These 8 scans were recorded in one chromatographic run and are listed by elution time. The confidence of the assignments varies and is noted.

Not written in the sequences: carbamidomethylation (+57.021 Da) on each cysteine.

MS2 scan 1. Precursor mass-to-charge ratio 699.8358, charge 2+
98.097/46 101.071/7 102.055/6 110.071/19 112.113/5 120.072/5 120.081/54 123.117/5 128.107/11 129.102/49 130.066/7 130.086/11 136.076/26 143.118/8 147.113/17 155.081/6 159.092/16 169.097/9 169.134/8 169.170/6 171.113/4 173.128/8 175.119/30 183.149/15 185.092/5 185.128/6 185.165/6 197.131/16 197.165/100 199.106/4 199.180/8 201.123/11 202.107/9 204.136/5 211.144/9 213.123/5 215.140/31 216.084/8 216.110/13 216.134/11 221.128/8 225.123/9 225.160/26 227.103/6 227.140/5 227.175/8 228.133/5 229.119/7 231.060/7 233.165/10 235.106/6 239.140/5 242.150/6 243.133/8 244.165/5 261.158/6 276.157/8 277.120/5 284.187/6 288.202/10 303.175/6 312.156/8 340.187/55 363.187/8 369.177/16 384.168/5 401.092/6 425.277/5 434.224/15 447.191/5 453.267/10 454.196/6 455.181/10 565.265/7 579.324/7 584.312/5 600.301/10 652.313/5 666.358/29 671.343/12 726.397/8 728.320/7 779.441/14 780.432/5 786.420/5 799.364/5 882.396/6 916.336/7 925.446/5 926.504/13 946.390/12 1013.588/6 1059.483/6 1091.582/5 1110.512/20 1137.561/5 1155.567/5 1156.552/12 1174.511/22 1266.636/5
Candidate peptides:
1. [Delta:H(2)C(2)]-VVDLM[Oxidation]AYMASKE (prob. 85%)
PTMs: an acetaldehyde adduct on the N-terminus and oxidation on M5 | Order not shown by the fragments: V1-V2, K11-E12
Fragment assignments: 276.157 y2+; 363.187 y3+; 434.224 y4+; 565.265 y5+; 728.320 y6+; 799.364 y7+; 946.390 y8+; 1059.483 y9+; 1174.511 y10+; 225.160 b2+; 340.187 b3+; 453.267 b4+; 600.301 b5+; 671.343 b6+; 882.396 y8-CH4SO+; 1110.512 y10-CH4SO+; 98.097 a1+; 197.165 a2+; 425.277 a4+; 447.191 int(DLM[Oxidation]A); 102.055 Imm-E; 136.076 Imm-Y

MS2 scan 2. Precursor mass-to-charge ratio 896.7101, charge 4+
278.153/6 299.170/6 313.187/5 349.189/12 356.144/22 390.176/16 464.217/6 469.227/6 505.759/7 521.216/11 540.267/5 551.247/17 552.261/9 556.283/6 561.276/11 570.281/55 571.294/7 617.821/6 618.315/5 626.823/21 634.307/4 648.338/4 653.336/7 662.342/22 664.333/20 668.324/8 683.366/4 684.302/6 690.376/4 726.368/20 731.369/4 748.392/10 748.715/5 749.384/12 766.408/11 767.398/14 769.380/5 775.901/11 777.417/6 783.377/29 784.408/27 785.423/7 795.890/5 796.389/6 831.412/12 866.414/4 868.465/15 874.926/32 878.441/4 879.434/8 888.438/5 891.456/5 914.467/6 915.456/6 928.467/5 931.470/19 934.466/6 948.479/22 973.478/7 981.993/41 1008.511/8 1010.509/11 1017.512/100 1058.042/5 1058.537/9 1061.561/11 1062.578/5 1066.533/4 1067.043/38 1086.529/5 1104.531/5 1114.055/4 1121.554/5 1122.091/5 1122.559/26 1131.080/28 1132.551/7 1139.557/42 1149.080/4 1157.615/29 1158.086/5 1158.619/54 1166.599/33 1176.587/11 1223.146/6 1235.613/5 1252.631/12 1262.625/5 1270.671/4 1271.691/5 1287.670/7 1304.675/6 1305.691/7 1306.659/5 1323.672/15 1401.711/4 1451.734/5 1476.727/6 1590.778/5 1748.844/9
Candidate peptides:
1. [Acetyl]-QSKPVTTPEEIAQVATISANGDKDIGNIISDAMK (prob. 70%)
Fragment assignments: 278.153 y2+; 349.189 y3+; 464.217 y4+; 551.247 y5+; 664.333 y6+; 777.417 y7+; 891.456 y8+; 948.479 y9+; 1061.561 y10+; 1176.587 y11+; 1304.675 y12+; 1476.727 y14+; 1590.778 y15+; 795.890 y15++; 831.412 y16++; 1748.844 y17+; 874.926 y17++; 931.470 y18++; 981.993 y19++; 1017.512 y20++; 1067.043 y21++; 1131.080 y22++; 1166.599 y23++; 1223.146 y24++; 1287.670 y25++; 683.366 b6+; 784.408 b7+; 1010.509 b9+; 505.759 b9++; 1139.557 b10+; 570.281 b10++; 1252.631 b11+; 626.823 b11++; 1323.672 b12+; 662.342 b12++; 1451.734 b13+; 726.368 b13++; 775.901 b14++; 1401.711 y13-H2O+; 866.414 y17-NH3++; 973.478 y19-NH3++; 1008.511 y20-H2O++; 1058.042 y21-H2O++; 1058.537 y21-NH3++; 1122.559 y22-NH3++; 1158.086 y23-NH3++; 766.408 b7-H2O+; 767.398 b7-NH3+; 1121.554 b10-H2O+; 561.276 b10-H2O++; 1235.613 b11-NH3+; 617.821 b11-H2O++; 618.315 b11-NH3++; 1306.659 b12-NH3+; 653.336 b12-H2O++; 299.170 int(AQV); 313.187 int(SKP); 356.144 int(PEE); 469.227 int(PEEI); 540.267 int(PEEIA); 668.324 int(PEEIAQ); 796.389 y15++ 13C

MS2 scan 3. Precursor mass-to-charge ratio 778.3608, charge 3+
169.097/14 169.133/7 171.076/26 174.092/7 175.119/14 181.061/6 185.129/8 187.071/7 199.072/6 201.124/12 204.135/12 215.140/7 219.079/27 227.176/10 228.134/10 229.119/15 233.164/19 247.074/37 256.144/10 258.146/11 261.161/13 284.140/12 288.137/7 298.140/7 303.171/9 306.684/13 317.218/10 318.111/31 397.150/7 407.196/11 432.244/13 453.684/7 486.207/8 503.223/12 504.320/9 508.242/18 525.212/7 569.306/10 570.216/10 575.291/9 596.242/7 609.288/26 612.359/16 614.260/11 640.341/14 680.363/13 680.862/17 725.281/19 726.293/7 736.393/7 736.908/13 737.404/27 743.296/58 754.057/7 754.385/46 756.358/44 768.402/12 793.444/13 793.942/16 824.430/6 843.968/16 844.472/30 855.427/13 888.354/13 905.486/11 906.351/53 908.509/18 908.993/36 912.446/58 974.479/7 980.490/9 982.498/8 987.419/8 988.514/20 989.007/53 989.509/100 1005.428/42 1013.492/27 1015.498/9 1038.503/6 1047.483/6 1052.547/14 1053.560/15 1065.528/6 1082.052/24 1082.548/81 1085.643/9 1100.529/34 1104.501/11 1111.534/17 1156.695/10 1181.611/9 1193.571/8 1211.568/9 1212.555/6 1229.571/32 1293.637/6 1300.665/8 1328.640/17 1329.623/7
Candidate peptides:
1. [Acetyl]-WGEAGAEYVVESTGVFTTMEK (prob. 80%)
Fragment assignments: 407.196 y3+; 508.242 y4+; 609.288 y5+; 756.358 y6+; 855.427 y7+; 912.446 y8+; 1013.492 y9+; 1100.529 y10+; 1229.571 y11+; 1328.640 y12+; 614.260 b6+; 743.296 b7+; 906.351 b8+; 1005.428 b9+; 1104.501 b10+; 258.146 y2-H2O+; 1211.568 y11-H2O+; 1212.555 y11-NH3+; 397.150 b3-H2O+; 525.212 b5-H2O+; 596.242 b6-H2O+; 725.281 b7-H2O+; 888.354 b8-H2O+; 987.419 b9-H2O+

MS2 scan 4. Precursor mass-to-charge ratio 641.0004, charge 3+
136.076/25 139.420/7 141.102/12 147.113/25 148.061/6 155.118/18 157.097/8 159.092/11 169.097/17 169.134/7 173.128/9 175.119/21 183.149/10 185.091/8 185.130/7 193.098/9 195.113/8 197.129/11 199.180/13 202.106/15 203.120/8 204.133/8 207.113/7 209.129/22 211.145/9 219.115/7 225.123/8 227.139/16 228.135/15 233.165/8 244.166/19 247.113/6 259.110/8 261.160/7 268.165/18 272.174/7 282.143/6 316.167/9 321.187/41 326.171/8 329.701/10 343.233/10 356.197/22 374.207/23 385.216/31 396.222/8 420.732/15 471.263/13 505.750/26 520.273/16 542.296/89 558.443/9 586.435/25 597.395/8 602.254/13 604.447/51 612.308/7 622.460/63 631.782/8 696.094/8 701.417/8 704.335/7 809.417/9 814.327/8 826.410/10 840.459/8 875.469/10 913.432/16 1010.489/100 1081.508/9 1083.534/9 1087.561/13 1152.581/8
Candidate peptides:
1. [Delta:H(2)C(2)]-ISFPAVQAAPSFSNSFPK (prob. 90%)
PTMs: an acetaldehyde adduct on the N-terminus | Protein match: Tryptophan--tRNA ligase, cytoplasmic (Wars1, P32921) | Order not shown by the fragments: I1-S2, V6-A8, F12-F16
Fragment assignments: 147.113 y1+; 244.166 y2+; 826.410 y7+; 913.432 y8+; 1010.489 y9+; 505.750 y9++; 227.139 b2+; 374.207 b3+; 471.263 b4+; 542.296 b5+; 840.459 b8+; 209.129 b2-H2O+; 356.197 b3-H2O+; 268.165 int(PAV); 316.167 int(FPA); 396.222 int(PAVQ)

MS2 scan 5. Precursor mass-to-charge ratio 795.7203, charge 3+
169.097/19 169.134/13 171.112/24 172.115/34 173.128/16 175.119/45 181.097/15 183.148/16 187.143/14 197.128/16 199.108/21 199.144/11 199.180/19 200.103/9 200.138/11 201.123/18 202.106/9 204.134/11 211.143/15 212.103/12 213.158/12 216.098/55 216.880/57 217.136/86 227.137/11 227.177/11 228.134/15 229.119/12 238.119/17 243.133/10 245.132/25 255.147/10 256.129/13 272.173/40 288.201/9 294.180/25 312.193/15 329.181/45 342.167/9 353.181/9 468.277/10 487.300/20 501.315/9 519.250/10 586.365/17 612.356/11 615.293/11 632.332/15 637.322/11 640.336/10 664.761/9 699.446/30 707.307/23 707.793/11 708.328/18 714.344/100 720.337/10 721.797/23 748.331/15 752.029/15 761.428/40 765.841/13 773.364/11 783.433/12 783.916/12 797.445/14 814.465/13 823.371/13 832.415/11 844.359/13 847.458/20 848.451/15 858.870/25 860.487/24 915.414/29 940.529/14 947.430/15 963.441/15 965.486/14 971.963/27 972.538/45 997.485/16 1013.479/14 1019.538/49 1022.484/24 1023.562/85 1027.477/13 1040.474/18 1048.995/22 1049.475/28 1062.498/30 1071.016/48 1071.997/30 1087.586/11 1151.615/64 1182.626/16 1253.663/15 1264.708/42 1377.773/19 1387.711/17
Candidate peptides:
1. MLPTIIADNAGYDSADLVAQLR + a calcium ion in place of two protons (+37.947 Da) (site open) (prob. 90%)
Protein match: T-complex protein 1 subunit beta (Cct2, P80314)
Fragment assignments: 175.119 y1+; 288.201 y2+; 487.300 y4+; 586.365 y5+; 699.446 y6+; 814.465 y7+; 972.538 y9+; 765.841 y14++; 823.371 y15++; 858.870 y16++; 915.414 y17++; 971.963 y18++; 1022.484 y19++; 1071.016 y20++; 714.344 y20+++; 245.132 b2+; 797.445 y7-NH3+; 963.441 y18-NH3++; 1013.479 y19-H2O++; 1062.498 y20-NH3++; 217.136 a2+; 294.180 int(LPT-H2O); 312.193 int(LPT)

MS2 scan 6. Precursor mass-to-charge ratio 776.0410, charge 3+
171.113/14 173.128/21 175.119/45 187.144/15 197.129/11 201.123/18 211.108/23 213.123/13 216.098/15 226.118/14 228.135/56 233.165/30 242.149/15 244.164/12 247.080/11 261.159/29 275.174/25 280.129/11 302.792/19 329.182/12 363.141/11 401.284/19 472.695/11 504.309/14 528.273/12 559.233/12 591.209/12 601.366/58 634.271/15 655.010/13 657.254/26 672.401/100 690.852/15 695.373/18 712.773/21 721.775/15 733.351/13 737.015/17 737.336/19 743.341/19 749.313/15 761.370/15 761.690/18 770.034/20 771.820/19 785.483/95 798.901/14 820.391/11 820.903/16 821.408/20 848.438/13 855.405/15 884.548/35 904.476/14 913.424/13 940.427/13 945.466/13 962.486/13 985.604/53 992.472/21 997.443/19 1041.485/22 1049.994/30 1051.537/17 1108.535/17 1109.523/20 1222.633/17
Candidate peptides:
1. VQDDEVGDGTTSVTVLAAELLR and a calcium ion in place of two protons (+37.947 Da), position not fixed by the fragments (prob. 40%)
Fragment assignments: 175.119 y1+; 401.284 y3+; 601.366 y5+; 672.401 y6+; 785.483 y7+; 884.548 y8+; 985.604 y9+; 820.903 y16++; 992.472 y19++; 1049.994 y20++; 228.135 b2+; 1041.485 y20-NH3++; 211.108 b2-NH3+; 770.034 parent-H2O+++; 173.128 int(VT-CO); 201.123 int(VT); 821.408 y16++ 13C

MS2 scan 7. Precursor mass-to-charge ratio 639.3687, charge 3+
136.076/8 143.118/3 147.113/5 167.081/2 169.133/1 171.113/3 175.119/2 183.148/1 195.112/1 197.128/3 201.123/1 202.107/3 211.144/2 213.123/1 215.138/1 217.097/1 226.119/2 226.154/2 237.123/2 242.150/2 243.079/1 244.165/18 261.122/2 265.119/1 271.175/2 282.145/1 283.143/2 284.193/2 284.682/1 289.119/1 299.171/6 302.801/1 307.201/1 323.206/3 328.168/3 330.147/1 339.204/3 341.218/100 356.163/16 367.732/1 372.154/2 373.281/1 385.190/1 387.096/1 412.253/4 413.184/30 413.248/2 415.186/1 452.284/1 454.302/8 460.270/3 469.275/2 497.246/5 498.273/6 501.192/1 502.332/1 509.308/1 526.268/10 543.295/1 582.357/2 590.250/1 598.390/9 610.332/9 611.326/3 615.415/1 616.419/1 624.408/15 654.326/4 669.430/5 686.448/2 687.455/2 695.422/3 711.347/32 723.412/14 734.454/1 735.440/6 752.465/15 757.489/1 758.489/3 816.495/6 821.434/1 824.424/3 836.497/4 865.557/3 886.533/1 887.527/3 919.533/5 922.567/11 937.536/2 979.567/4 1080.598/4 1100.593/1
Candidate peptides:
1. [Delta:H(2)C(2)]-RAGADIIITYFAPQLLK (prob. 75%)
Fragment assignments: 147.113 y1+; 373.281 y3+; 598.390 y5+; 669.430 y6+; 816.495 y7+; 979.567 y8+; 1080.598 y9+; 497.246 b5+; 610.332 b6+; 723.412 b7+; 836.497 b8+; 937.536 b9+; 469.275 b9++; 1100.593 b10+; 919.533 b9-H2O+; 460.270 b9-H2O++; 695.422 a7+; 136.076 Imm-Y

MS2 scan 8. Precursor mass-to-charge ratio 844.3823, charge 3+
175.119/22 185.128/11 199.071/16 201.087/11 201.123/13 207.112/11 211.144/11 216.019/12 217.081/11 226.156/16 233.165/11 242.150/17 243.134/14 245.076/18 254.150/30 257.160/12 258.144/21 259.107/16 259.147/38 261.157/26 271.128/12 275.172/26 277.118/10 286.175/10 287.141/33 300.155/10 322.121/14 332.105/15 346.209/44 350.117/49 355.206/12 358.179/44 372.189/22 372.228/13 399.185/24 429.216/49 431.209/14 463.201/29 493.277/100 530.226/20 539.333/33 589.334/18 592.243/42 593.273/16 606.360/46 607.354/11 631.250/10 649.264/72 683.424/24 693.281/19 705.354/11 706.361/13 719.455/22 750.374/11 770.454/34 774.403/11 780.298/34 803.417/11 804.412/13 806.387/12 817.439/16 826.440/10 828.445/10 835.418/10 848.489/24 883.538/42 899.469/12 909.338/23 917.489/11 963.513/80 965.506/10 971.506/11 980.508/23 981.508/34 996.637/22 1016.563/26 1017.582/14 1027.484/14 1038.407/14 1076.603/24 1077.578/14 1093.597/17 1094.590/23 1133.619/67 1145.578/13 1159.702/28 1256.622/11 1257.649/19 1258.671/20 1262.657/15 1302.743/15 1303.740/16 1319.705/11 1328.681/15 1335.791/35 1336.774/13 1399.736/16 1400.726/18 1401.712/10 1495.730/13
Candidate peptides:
1. [Acetyl]-FCLEGMEESGSEGLDELIFAQK (prob. 90%)
PTMs: acetylation on the N-terminus | Protein match: Cytosolic non-specific dipeptidase (Cndp2, Q9D1A2) | Order not shown by the fragments: F1-C2, E8-S11, E16-L17, Q21-K22
Fragment assignments: 275.172 y2+; 346.209 y3+; 493.277 y4+; 606.360 y5+; 848.489 y7+; 963.513 y8+; 1076.603 y9+; 1133.619 y10+; 1262.657 y11+; 350.117 b2+; 463.201 b3+; 592.243 b4+; 649.264 b5+; 780.298 b6+; 909.338 b7+; 257.160 y2-H2O+; 258.144 y2-NH3+; 589.334 y5-NH3+; 332.105 b2-H2O+; 631.250 b5-H2O+; 322.121 a2+; 300.155 int(LEG)

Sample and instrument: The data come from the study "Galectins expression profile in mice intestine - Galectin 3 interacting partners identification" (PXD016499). The sample material stems from Mus musculus. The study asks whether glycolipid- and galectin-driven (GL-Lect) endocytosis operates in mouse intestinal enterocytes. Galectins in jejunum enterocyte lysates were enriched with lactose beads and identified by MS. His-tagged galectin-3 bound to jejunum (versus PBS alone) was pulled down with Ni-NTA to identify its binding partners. Protein digestion was performed with trypsin. Fragmentation type: HCD.